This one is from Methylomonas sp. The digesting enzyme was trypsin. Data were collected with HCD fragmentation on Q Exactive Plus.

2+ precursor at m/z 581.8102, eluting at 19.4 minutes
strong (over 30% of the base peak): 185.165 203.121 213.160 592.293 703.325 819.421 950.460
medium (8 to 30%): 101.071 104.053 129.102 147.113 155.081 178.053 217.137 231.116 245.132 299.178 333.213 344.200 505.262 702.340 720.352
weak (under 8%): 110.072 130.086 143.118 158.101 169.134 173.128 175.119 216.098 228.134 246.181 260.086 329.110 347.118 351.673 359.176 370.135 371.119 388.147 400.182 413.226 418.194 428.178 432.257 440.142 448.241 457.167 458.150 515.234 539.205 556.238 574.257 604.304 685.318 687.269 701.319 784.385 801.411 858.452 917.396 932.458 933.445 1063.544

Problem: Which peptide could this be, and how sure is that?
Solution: VLMVQSGDSVK
Estimated probability: 0.99
Runners-up: none in contention

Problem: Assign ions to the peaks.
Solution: Imm-Q = 101.071 | Imm-M = 104.053 | y1-H2O = 129.102 | y1-NH3 = 130.086 | y1 = 147.113 | a2 = 185.165 | int. MV-CO = 203.121 | b2 = 213.160 | int. QS = 216.098 | int. LM-CO = 217.137 | int. VQ = 228.134 | int. MV = 231.116 | int. LM = 245.132 | y2 = 246.181 | int. SGD = 260.086 | y3 = 333.213 | b3 = 344.200 | int. SGDS = 347.118 | y7-H2O++ = 351.673 | int. MVQ = 359.176 | int. QSGD = 388.147 | y4 = 448.241 | y5 = 505.262 | y6 = 592.293 | y7-H2O = 702.340 | y7-NH3 = 703.325 | y7 = 720.352 | y8-H2O = 801.411 | y8 = 819.421 | y9-H2O = 932.458 | y9 = 950.460 | y10 = 1063.544

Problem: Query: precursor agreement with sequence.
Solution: Calc. m/z 581.8105, error -0.4 ppm.

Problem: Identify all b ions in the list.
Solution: b2 and b3.

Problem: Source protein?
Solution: Large ribosomal subunit protein bL21 (rplU, A0A177NC16, Methylomonas koyamae), residues 38 to 48.